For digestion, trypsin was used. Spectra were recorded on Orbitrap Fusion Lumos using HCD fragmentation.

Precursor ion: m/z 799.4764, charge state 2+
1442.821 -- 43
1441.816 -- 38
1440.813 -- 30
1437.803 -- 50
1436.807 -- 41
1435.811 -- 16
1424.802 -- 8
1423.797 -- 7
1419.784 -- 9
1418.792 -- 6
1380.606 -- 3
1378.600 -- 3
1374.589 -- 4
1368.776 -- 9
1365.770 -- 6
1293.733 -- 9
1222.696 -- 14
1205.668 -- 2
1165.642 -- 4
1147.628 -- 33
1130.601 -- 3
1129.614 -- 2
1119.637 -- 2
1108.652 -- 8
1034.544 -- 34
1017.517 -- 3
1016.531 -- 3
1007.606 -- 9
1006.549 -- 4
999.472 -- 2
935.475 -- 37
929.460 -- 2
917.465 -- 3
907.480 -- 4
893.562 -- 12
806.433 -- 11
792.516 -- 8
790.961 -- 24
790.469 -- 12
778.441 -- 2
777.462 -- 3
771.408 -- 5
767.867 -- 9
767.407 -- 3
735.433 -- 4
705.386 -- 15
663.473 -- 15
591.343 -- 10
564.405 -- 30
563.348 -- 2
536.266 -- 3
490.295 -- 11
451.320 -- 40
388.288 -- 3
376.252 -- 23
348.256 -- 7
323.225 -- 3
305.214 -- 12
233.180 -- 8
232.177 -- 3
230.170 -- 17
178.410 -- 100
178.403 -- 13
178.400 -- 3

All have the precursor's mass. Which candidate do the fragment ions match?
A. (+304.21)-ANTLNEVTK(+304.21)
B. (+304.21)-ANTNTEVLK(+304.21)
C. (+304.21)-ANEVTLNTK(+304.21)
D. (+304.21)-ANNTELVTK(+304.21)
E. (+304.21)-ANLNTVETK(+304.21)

Option: B; peptide: (+304.21)-ANTNTEVLK(+304.21). The b and y ion matches total 8 for A, 16 for B, 6 for C, 8 for D and 6 for E.

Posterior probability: 99%
Matched peaks: 305.21 (intact tag) | 348.26 (a1) | 376.25 (b1) | 451.32 (y1) | 490.30 (b2) | 563.35 (a3) | 564.41 (y2) | 591.34 (b3) | 663.47 (y3) | 705.39 (b4) | 778.44 (a5) | 790.47 (precursor-H2O++) | 790.96 (precursor-NH3++) | 792.52 (y4) | 806.43 (b5) | 893.56 (y5) | 907.48 (a6) | 917.47 (b6-H2O) | 935.48 (b6) | 1006.55 (a7) | 1007.61 (y6) | 1016.53 (b7-H2O) | 1017.52 (b7-NH3) | 1034.54 (b7) | 1108.65 (y7) | 1119.64 (a8) | 1129.61 (b8-H2O) | 1130.60 (b8-NH3) | 1147.63 (b8) | 1205.67 (y8-NH3) | 1222.70 (y8)